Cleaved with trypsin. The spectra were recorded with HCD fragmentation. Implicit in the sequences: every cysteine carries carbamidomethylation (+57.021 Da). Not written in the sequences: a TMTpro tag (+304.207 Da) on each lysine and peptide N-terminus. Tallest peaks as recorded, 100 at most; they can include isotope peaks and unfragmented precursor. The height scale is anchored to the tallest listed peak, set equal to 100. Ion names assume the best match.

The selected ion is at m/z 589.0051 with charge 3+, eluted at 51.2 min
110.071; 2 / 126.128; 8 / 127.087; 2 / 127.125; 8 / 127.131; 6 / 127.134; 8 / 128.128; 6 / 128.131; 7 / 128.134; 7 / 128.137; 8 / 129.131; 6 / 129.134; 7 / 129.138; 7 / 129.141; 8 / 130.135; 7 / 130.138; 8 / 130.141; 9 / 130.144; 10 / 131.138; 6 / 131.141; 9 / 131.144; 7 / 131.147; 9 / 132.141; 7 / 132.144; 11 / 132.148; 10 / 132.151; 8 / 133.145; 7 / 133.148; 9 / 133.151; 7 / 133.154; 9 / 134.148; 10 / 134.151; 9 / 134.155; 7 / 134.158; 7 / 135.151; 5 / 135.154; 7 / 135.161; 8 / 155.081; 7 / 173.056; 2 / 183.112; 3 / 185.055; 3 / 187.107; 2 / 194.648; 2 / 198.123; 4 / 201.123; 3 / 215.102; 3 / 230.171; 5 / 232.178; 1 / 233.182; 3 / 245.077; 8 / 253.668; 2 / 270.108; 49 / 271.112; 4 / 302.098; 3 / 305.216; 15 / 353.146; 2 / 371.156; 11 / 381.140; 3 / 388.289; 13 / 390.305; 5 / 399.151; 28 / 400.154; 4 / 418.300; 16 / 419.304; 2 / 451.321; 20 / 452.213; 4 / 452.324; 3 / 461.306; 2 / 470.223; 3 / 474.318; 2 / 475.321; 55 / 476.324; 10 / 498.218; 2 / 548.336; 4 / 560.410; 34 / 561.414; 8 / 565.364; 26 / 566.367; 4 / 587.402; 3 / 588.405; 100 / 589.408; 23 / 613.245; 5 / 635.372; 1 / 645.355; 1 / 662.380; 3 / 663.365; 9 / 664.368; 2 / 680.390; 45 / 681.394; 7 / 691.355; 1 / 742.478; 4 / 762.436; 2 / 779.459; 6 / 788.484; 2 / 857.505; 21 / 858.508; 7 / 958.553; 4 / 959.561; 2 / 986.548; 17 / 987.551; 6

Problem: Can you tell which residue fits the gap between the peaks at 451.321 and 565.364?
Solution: Between the peaks lies a gap of 114.043, matching asparagine (N), for which the residue mass is 114.043.

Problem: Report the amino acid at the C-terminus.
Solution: K, that is, lysine.

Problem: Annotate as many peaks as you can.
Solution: 451.32 -> y1 +K; 565.36 -> y2 +N; 680.39 -> y3 +D; 779.46 -> y4 +V; 418.30 -> b1 +L; 475.32 -> b2 +G; 742.48 -> b5 +LPG; 857.51 -> b6 +D; 986.55 -> b7 +E; 548.34 -> y2-NH3; 662.38 -> y3-H2O; 663.37 -> y3-NH3; 762.44 -> y4-NH3; 390.31 -> a1; 560.41 -> a3; 958.55 -> a7; 127.09 -> int. PG-CO; 155.08 -> int. PG; 173.06 -> int. GD; 187.11 -> int. VD-CO; 215.10 -> int. VD; 245.08 -> int. DE; 270.11 -> int. PGD; 302.10 -> int. GDE; 399.15 -> int. PGDE; 498.22 -> int. PGDEV; 613.25 -> int. PGDEVD; 305.22 -> tag ion; 126.13 -> reporter; 127.13 -> reporter; 127.13 -> reporter; 127.13 -> reporter; 128.13 -> reporter; 128.13 -> reporter; 128.13 -> reporter; 128.14 -> reporter; 129.13 -> reporter; 129.13 -> reporter; 129.14 -> reporter; 129.14 -> reporter; 130.14 -> reporter; 130.14 -> reporter; 130.14 -> reporter; 130.14 -> reporter; 131.14 -> reporter; 131.14 -> reporter; 131.14 -> reporter; 131.15 -> reporter; 132.14 -> reporter; 132.14 -> reporter; 132.15 -> reporter; 132.15 -> reporter; 133.15 -> reporter; 133.15 -> reporter; 133.15 -> reporter; 133.15 -> reporter; 134.15 -> reporter; 134.15 -> reporter; 134.16 -> reporter; 134.16 -> reporter; 135.15 -> reporter; 135.15 -> reporter; 135.16 -> reporter; 271.11 -> int. PGD M+1; 400.15 -> int. PGDE M+1; 419.30 -> b1 M+1; 452.32 -> y1 M+1; 476.32 -> b2 M+1; 561.41 -> a3 M+1; 566.37 -> y2 M+1; 664.37 -> y3-NH3 M+1; 681.39 -> y3 M+1; 858.51 -> b6 M+1; 959.56 -> a7 M+1; 987.55 -> b7 M+1

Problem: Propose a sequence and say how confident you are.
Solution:
- LGLPGDEVDNK (99%)

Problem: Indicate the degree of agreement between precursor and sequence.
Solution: m/z (calc) = 589.0044; error = +1.1 ppm.